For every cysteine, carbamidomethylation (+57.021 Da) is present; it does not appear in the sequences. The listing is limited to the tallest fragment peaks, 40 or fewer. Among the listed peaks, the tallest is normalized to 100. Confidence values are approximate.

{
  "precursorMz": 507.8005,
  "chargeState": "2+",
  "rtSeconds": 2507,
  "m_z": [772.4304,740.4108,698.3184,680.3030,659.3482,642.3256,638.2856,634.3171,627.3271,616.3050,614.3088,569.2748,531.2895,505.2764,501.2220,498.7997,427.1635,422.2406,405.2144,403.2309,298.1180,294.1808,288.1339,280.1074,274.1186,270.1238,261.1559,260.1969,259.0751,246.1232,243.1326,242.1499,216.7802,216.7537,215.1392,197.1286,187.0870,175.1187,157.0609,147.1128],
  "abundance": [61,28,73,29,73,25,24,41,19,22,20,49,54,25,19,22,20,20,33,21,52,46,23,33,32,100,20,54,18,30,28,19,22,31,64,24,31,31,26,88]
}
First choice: QSLQQLAVK [weak]
Neutral mass: 1013.586 Da
What each peak is:
147.1128,y1
498.7997,p-H2O++

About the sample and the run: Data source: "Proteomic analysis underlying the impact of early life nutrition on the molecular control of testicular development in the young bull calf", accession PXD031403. Species: Bos taurus. For digestion, trypsin was used. Tandem mass spectra were obtained on Q Exactive by means of HCD fragmentation.